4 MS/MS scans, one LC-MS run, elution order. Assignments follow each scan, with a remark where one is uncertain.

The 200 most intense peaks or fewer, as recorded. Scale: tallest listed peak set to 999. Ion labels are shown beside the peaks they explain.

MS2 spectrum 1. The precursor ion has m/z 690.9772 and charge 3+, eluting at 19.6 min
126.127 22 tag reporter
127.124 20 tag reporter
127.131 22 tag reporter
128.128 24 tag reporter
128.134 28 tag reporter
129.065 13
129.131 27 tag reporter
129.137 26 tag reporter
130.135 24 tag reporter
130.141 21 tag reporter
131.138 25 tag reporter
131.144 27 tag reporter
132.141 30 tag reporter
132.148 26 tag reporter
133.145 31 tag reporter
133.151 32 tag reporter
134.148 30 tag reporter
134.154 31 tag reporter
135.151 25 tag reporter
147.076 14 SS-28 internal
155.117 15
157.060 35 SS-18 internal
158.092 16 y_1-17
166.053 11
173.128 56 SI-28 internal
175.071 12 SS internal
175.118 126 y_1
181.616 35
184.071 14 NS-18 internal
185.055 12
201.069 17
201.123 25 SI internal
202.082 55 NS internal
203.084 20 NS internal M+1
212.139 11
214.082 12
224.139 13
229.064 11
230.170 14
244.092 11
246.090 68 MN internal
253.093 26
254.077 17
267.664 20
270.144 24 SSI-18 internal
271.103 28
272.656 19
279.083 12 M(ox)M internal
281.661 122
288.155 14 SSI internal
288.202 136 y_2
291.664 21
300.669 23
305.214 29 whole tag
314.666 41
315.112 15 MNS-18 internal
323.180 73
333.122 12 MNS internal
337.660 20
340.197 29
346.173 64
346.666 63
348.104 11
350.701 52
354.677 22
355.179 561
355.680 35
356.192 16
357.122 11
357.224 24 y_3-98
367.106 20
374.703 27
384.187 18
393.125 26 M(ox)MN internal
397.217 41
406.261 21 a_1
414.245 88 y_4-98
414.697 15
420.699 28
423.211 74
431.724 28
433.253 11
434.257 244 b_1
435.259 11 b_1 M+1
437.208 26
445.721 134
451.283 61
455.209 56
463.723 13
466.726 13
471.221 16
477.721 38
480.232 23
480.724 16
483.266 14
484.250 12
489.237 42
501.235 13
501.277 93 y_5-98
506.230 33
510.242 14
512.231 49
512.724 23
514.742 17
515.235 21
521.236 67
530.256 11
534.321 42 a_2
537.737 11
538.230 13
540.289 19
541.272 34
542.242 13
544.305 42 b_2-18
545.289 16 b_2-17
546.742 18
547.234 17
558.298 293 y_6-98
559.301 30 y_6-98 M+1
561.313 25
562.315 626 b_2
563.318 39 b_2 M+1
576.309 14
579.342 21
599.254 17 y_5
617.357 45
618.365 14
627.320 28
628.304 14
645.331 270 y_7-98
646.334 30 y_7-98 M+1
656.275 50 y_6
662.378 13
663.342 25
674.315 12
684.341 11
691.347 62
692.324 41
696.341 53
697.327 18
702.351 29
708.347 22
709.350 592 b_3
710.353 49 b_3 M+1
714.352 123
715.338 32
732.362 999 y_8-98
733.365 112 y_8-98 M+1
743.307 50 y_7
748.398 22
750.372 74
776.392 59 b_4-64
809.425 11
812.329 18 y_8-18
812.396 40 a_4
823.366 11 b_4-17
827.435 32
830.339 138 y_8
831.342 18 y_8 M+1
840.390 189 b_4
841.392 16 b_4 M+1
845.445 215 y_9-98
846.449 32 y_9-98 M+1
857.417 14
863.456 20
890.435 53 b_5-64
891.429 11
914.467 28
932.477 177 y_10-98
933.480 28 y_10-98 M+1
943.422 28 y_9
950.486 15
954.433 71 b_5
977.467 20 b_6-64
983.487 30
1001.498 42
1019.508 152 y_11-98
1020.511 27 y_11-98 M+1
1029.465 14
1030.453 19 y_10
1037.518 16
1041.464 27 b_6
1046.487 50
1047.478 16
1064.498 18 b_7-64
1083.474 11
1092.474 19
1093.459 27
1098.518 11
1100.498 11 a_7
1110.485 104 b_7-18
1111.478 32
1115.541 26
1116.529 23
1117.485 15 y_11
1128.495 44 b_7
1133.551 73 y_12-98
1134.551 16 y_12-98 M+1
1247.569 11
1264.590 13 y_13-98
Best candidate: (tmtpro)-EQM(ox)MNSSISSGSGS(ph)LR
Conf.: almost certain
Monoisotopic mass: 2069.9084 Da

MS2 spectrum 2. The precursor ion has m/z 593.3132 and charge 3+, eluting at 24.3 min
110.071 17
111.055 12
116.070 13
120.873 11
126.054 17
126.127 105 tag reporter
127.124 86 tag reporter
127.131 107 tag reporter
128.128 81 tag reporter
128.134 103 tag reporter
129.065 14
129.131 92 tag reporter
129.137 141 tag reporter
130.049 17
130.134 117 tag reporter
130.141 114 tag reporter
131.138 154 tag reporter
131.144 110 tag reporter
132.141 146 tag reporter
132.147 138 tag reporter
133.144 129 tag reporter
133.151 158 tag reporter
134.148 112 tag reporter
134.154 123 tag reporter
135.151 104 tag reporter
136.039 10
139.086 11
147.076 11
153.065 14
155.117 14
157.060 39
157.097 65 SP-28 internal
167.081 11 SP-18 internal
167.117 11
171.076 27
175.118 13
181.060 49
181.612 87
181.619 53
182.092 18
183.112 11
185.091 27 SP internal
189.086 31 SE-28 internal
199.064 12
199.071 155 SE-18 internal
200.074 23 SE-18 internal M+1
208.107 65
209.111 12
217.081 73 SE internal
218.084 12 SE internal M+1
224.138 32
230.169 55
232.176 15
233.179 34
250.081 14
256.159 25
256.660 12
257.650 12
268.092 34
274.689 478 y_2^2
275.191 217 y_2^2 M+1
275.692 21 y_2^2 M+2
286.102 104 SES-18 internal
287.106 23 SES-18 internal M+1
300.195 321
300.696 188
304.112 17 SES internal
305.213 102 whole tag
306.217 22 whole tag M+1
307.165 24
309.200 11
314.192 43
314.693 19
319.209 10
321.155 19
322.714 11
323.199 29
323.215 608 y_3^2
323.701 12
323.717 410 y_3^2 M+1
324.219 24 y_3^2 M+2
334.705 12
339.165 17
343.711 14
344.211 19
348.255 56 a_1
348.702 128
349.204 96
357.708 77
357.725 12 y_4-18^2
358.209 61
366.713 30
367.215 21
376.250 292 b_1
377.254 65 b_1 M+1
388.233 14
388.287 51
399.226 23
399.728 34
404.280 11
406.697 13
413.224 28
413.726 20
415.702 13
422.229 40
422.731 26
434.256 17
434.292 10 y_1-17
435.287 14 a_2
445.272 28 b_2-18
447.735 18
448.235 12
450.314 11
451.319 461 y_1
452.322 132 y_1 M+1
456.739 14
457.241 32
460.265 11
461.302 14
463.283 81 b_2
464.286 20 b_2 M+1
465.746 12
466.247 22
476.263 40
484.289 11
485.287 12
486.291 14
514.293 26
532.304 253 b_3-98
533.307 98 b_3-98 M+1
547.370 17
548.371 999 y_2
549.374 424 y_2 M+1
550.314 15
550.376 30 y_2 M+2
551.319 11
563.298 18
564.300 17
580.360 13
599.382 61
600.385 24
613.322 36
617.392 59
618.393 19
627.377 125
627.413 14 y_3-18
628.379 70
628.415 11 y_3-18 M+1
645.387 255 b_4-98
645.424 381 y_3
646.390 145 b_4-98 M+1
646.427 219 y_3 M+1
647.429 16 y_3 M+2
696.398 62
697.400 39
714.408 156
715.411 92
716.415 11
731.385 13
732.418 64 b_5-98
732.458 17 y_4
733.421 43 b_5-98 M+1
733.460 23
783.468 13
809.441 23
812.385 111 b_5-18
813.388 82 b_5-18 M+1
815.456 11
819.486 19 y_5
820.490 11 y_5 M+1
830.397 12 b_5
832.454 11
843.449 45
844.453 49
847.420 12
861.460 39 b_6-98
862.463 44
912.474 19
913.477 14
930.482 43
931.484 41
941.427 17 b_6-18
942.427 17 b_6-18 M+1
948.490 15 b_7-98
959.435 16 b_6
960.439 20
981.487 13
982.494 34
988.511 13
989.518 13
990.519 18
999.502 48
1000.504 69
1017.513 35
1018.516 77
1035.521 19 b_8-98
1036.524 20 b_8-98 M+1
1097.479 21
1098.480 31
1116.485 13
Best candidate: (tmtpro)-ASS(ph)LSESSPPK(tmtpro)
Conf.: highly likely
Monoisotopic mass: 1776.9156 Da

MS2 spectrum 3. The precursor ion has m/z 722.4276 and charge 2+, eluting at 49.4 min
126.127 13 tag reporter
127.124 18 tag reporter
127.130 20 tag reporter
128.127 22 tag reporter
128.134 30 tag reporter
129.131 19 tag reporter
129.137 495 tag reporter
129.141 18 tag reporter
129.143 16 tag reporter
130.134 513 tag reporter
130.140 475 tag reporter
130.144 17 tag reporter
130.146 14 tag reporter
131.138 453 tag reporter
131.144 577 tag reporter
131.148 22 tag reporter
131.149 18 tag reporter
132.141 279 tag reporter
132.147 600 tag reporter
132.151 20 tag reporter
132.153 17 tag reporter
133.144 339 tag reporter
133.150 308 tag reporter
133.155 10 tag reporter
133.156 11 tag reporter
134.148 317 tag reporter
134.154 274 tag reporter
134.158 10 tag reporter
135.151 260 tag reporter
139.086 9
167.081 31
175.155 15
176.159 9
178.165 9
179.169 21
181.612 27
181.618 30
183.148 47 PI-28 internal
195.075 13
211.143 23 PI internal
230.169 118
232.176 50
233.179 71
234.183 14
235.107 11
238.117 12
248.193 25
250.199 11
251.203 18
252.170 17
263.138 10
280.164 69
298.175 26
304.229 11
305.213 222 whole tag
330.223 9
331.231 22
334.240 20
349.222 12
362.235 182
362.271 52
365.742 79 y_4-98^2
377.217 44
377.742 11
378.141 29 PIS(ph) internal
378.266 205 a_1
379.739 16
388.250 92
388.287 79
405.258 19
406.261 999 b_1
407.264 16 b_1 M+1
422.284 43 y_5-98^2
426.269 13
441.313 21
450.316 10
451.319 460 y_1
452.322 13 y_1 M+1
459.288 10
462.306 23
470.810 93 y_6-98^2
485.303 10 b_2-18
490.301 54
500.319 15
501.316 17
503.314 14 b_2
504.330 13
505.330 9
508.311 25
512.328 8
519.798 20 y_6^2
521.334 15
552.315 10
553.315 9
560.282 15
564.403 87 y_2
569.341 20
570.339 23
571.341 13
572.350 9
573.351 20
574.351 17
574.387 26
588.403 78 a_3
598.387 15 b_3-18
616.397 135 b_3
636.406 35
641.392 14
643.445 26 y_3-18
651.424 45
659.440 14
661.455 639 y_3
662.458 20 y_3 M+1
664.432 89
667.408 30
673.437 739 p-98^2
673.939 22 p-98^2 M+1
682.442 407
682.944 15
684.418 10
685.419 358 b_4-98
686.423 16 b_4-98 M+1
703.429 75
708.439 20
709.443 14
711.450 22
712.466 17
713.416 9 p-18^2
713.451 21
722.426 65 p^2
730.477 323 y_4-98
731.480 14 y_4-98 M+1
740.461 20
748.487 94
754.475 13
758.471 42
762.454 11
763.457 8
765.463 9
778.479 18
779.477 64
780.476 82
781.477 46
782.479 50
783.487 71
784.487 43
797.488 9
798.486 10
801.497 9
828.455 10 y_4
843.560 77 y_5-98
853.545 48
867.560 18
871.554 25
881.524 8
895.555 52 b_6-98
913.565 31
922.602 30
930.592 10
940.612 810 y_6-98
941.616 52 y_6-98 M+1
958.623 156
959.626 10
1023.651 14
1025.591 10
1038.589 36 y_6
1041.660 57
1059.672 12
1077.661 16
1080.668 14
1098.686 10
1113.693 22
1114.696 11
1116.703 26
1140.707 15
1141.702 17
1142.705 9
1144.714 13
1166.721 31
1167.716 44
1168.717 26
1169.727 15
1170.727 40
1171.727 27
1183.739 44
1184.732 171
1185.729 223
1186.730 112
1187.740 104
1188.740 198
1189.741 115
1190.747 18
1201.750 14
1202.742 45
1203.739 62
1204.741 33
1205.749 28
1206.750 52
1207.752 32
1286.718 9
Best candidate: (tmtpro)-TPIS(ph)PLK(tmtpro)
Conf.: highly likely
Monoisotopic mass: 1442.8395 Da

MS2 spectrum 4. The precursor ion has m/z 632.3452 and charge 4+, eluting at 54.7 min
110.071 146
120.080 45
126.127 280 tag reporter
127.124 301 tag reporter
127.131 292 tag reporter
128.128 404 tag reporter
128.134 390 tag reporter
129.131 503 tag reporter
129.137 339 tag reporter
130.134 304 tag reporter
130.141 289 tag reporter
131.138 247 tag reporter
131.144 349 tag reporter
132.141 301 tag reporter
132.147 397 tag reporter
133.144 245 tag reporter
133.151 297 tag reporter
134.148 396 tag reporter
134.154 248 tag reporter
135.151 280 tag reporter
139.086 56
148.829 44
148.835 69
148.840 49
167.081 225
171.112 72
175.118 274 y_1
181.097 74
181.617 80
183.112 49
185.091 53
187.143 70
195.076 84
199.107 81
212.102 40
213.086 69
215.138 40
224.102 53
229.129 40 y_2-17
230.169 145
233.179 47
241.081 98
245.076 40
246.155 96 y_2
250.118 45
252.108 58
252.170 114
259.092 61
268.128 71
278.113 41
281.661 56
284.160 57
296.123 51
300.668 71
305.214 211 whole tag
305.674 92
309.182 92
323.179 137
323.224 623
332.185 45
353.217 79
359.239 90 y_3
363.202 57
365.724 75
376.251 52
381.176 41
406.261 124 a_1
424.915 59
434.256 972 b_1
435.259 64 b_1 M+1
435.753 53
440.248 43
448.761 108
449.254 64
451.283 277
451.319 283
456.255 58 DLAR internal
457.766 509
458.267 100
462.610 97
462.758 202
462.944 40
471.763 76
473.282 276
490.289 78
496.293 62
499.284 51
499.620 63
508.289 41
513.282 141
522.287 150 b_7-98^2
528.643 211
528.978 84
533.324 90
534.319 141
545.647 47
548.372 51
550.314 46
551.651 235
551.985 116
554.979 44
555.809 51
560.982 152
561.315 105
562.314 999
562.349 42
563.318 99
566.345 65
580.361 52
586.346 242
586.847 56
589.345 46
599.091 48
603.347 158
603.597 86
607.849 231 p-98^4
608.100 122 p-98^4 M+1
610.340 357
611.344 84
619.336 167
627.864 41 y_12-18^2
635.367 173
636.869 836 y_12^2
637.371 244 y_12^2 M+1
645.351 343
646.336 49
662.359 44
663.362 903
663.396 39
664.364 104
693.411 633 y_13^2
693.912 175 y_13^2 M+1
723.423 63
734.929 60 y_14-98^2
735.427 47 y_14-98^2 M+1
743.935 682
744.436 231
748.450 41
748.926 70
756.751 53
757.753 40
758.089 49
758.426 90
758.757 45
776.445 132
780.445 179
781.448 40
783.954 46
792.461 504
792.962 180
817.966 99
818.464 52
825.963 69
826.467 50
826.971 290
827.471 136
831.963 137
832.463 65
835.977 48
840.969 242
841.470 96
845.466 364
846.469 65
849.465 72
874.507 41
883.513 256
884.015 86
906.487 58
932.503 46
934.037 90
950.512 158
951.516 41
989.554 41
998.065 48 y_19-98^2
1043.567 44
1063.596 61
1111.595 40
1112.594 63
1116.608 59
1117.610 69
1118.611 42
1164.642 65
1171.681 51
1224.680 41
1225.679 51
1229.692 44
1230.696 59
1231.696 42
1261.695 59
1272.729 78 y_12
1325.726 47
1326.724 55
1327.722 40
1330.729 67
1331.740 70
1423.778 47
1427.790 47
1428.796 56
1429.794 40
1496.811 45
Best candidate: (tmtpro)-EDLARAT(ph)LITITNNIGSIAR
Conf.: more likely than not
Other candidates: (tmtpro)-EDLARATLITITNNIGS(ph)IAR - less likely
The doubt is over which residue is modified.

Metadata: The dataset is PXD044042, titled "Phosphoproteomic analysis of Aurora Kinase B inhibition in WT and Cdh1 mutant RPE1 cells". Sample from Homo sapiens. Conditions of this sample: strain: RPE1; material: cells; tmt mix: wild type and Cdh1 mutant, barasertib and untreated. Proteolysis was carried out with trypsin. Peptides were fragmented with HCD and the spectra were recorded on Orbitrap Eclipse.